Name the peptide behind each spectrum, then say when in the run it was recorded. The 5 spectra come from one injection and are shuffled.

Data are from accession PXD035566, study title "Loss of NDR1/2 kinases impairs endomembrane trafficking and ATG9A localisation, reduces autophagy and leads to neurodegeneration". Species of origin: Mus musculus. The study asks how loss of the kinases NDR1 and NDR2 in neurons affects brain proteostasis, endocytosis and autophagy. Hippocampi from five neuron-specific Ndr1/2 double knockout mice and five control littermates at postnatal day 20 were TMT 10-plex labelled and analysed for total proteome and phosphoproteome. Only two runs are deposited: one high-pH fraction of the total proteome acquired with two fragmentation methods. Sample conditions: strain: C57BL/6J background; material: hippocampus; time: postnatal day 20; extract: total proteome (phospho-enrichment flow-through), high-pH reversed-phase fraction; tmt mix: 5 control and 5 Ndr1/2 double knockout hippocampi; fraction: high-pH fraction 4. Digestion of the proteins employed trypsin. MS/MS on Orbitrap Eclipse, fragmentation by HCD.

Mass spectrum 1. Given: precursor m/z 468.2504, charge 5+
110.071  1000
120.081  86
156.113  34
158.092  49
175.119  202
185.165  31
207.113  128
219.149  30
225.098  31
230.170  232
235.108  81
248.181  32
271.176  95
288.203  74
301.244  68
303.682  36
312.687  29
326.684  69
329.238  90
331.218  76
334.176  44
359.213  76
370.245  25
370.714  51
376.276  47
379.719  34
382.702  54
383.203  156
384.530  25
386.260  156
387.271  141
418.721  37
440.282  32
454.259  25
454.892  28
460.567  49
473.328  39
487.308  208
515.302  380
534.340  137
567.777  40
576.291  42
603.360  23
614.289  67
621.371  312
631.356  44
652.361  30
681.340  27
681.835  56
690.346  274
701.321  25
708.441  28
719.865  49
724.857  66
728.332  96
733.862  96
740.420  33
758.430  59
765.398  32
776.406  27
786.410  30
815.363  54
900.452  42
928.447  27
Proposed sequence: (tmt)-VGEHNGGRDLDSLHSFVLR [confident]
Fragment ions:
- 110.071: H immonium
- 515.302: b3+
- 621.371: y5+
- 690.346: b11++
- 230.170: whole tag
- 487.308: a3+
- 175.119: y1+
- 386.260: b2+
- 387.271: y3+
- 534.340: y4+
- 207.113: internal SF-CO
- 733.862: b12++
- 271.176: y2-NH3+
- 329.238: b1+
- 120.081: F immonium
- 235.108: internal SF
- 288.203: y2+
- 326.684: b4++
- 301.244: a1+
- 724.857: b12-H2O++
- 758.430: y6+
- 681.835: b11-NH3++
- 370.714: y6-H2O++
- 158.092: y1-NH3+
- 460.567: b11+++
- 334.176: internal SFV
- 576.291: b9++
- 567.777: b9-NH3++
- 379.719: y6++
- 740.420: y6-H2O+
- 225.098: internal HS
- 786.410: y14++
- 652.361: b4+
- 681.340: b11-H2O++
- 370.245: y3-NH3+
- 384.530: b9+++
- 603.360: y5-H2O+
Retention time: 66.7 min

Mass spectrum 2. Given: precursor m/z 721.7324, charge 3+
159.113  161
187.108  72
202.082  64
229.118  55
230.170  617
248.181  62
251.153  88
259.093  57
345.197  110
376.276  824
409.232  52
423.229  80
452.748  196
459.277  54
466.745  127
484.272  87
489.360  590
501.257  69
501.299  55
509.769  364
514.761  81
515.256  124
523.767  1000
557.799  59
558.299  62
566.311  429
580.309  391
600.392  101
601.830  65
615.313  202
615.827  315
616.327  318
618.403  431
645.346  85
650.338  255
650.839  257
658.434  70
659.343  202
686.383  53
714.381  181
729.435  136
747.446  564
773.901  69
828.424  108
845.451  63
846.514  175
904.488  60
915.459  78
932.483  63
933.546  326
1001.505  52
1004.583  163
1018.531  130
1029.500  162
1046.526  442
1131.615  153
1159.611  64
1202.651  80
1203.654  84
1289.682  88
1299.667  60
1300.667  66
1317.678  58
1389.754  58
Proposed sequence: (tmt)-DRMVNSNLASVEELK(tmt) [confident]
Fragment ions:
- 523.767: b7++
- 376.276: y1+
- 230.170: whole tag
- 489.360: y2+
- 747.446: y4+
- 1046.526: b7+
- 618.403: y3+
- 580.309: b8++
- 933.546: y6+
- 616.327: b9++ M+1
- 615.827: b9++
- 650.839: b10-H2O++ M+1
- 650.338: b10-H2O++
- 615.313: b3-NH3+
- 659.343: b10++
- 714.381: b4-NH3+
- 846.514: y5+
- 1004.583: y7+
- 1029.500: b7-NH3+
- 159.113: internal SV-CO
- 1131.615: a8+
- 729.435: y4-H2O+
- 1018.531: a7+
- 466.745: b6++
- 515.256: b7-NH3++
- 345.197: b1+
- 828.424: b5-NH3+
- 600.392: y3-H2O+
- 251.153: b2++
- 1289.682: a10+
- 484.272: b2-NH3+
- 514.761: b7-H2O++
- 423.229: b5++
- 915.459: b6-NH3+
- 187.108: internal SV
- 501.257: internal RMVN
- 1300.667: b10-H2O+ M+1
- 202.082: internal NS
- 1159.611: b8+
- 845.451: b5+
- 932.483: b6+
- 1299.667: b10-H2O+
- 904.488: a6+
- 1317.678: b10+
- 259.093: internal EE
- 229.118: internal VE
- 501.299: b2+
Retention time: 85.0 min

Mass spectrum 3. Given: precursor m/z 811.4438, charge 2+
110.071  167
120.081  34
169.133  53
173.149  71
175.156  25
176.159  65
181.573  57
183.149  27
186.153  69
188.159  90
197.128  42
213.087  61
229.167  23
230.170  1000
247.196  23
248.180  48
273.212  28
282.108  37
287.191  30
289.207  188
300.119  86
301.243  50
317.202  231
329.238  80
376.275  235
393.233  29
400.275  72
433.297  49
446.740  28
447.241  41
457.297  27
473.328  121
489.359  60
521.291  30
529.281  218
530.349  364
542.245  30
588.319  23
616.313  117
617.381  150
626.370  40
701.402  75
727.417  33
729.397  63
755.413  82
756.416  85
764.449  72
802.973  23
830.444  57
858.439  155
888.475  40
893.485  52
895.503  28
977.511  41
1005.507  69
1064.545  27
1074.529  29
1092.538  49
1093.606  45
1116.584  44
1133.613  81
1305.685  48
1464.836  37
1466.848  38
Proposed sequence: (tmt)-SPDSLEFSPGK(tmt) [confident]
Fragment ions:
- 230.170: whole tag
- 530.349: y3+
- 376.275: y1+
- 317.202: b1+
- 529.281: b3+
- 289.207: a1+
- 858.439: b6+
- 617.381: y4+
- 616.313: b4+
- 300.119: internal PDS
- 701.402: a5+
- 764.449: y5+
- 1005.507: b7+
- 729.397: b5+
- 830.444: a6+
- 893.485: y6+
- 433.297: y2+
- 1092.538: b8+
- 1305.685: y10+
- 1093.606: y8+
- 977.511: a7+
- 282.108: internal PDS-H2O
- 120.081: F immonium
- 542.245: internal PDSLE
- 1074.529: b8-H2O+
- 1064.545: a8+
- 588.319: a4+
Retention time: 79.7 min

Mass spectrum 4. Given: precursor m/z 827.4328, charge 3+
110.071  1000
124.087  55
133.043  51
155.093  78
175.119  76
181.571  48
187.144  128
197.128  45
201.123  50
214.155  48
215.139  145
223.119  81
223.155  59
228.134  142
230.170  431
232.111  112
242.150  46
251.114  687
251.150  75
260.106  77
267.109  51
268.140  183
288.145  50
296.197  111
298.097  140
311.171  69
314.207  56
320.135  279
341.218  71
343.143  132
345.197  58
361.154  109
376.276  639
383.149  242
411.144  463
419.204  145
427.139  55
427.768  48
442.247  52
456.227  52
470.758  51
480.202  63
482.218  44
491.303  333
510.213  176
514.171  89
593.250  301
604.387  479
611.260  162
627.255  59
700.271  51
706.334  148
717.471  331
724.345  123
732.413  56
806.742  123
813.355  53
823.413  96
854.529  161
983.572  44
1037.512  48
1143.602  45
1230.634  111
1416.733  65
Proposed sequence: (ac)-AHC(cam)VTLVQLSVSC(cam)EHLIDK(tmt) [confident]
Fragment ions:
- 110.071: H immonium
- 251.114: b2+
- 376.276: y1+
- 604.387: y3+
- 411.144: b3+
- 230.170: whole tag
- 491.303: y2+
- 717.471: y4+
- 593.250: b5-H2O+
- 383.149: a3+
- 510.213: b4+
- 611.260: b5+
- 854.529: y5+
- 706.334: b6-H2O+
- 215.139: internal TL
- 228.134: internal VQ
- 298.097: internal HC(cam)
- 343.143: internal C(cam)VT-H2O
- 187.144: internal TL-CO
- 724.345: b6+
- 232.111: internal C(cam)V-CO
- 296.197: internal VTL-H2O
- 1230.634: y8+
- 361.154: internal C(cam)VT
- 823.413: b7+
- 514.171: internal SC(cam)EH
- 223.119: a2+
- 260.106: internal C(cam)V
- 251.150: internal HL
- 341.218: internal LVQ
- 1416.733: y10+
- 223.155: internal HL-CO
- 314.207: internal VTL
- 427.139: internal C(cam)EH
- 267.109: internal EH
- 133.043: C(cam) immonium
- 201.123: internal VT
- 214.155: internal QL-CO
- 427.768: y5++
- 242.150: internal QL
- 1143.602: y7+
- 197.128: internal TL-H2O
- 482.218: a4+
- 983.572: y6+
Retention time: 110.3 min

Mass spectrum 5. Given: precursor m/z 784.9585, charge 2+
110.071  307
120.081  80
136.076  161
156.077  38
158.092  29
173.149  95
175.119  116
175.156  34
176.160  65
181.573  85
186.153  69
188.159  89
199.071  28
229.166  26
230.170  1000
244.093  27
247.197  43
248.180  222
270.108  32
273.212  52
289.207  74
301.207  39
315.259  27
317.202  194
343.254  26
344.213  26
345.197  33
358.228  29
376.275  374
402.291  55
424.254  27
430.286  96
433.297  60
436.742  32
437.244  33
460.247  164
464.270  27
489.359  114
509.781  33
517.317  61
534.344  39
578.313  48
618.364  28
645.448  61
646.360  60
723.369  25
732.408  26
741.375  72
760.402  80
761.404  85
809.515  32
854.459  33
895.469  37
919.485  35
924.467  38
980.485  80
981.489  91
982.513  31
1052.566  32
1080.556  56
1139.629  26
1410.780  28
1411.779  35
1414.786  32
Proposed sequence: (tmt)-AYVM(ox)VDGVLK(tmt) [confident]
Fragment ions:
- 230.170: whole tag
- 376.275: y1+
- 136.076: Y immonium
- 489.359: y2+
- 981.489: b7+
- 645.448: y4+
- 1080.556: b8+
- 273.212: a1+
- 301.207: b1+
- 924.467: b6+
- 1052.566: a8+
- 464.270: b2+
Retention time: 82.7 min